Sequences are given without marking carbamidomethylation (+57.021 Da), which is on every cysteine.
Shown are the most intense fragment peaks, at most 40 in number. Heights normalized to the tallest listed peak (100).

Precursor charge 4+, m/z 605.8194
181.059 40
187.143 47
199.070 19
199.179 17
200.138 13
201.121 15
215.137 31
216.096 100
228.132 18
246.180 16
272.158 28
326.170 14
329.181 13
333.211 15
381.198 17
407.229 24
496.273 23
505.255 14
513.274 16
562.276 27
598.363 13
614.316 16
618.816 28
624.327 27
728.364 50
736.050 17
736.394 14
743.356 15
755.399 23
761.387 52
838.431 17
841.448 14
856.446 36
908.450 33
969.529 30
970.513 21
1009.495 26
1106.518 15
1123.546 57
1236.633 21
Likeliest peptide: SQLERNIETIINTFHQYSVK, confident, 99%
Chemical formula: C107H170N30O34 | Calculated mass: 2419.2496 Da | Backbone bonds with an ion: 14 of 19 | Neutral mass: 2419.248 Da | Peptide ends: one end was not made by the enzyme | Order taken from the database: S1-Q2, E4-R5, E8-I10, V19-K20
Ion assignments: 187.143 is int(TI-CO) | 199.070 is b2-NH3 | 200.138 is int(NI-CO) | 215.137 is int(TI) | 216.096 is b2 | 228.132 is int(NI) | 246.180 is y2 | 329.181 is b3 | 333.211 is y3 | 381.198 is y6^2 | 496.273 is y4 | 505.255 is y8^2 | 513.274 is int(LERN) | 562.276 is y9^2 | 614.316 is b5 | 618.816 is y10^2 | 624.327 is y5 | 728.364 is b6 | 761.387 is y6 | 838.431 is y14-NH3^2 | 841.448 is b7 | 908.450 is y7 | 1009.495 is y8 | 1106.518 is y9-NH3 | 1123.546 is y9 | 1236.633 is y10

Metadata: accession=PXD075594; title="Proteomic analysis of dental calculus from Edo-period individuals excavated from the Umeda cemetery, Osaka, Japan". The sample: organism: Homo sapiens; material: dental calculus (archaeological). The sample was digested using trypsin. Precursors were fragmented using HCD; instrument: Q Exactive Plus.